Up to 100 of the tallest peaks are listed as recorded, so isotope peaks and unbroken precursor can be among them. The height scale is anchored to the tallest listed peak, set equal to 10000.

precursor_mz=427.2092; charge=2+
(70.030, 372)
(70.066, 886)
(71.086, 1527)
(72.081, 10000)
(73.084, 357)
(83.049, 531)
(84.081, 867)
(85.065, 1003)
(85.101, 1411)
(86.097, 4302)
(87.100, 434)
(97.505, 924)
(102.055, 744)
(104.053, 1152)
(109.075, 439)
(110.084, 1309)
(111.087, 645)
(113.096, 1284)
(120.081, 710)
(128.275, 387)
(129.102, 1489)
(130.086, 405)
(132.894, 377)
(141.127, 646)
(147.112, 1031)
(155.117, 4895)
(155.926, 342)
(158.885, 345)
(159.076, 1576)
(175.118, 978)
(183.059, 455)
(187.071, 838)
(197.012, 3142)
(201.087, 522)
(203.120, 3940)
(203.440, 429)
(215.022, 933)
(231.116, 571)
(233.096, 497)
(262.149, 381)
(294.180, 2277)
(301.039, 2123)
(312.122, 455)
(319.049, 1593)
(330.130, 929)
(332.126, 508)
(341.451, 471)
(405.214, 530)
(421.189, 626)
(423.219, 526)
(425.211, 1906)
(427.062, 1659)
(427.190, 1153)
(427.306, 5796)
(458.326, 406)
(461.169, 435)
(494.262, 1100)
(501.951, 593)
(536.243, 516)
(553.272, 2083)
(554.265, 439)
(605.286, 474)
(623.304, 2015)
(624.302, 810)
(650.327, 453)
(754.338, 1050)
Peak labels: 147.11: y1 +K, 294.18: y2 +F, 423.22: y3 +E, 494.26: y4 +A, 623.30: y5 +E, 754.34: y6 +M, 231.12: b2 +VM, 129.10: y1-H2O, 130.09: y1-NH3, 405.21: y3-H2O, 605.29: y5-H2O, 203.12: a2, 330.13: EAE internal, 332.13: MEA internal, 461.17: MEAE internal, 72.08: imm V, 84.08: imm K-NH3, 102.06: imm E, 104.05: imm M, 120.08: imm F, 73.08: imm V iso1, 624.30: y5 iso1
Putative peptide: VMEAEFK [confident, 99%]
Mods: none | Formula: C38H60N8O12S | Precursor error: -1.5 ppm | Share of listed intensity explained: 38% | Bonds covered: 6 of 6 | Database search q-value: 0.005 | Precursor neutral mass: 852.404 Da | Order taken from the database: none

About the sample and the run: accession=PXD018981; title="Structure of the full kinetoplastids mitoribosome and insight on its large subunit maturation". Species in the dataset: Leishmania tarentolae and Trypanosoma cruzi cruzi. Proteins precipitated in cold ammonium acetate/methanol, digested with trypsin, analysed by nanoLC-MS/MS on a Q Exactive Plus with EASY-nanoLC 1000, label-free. Cleavage enzyme: trypsin.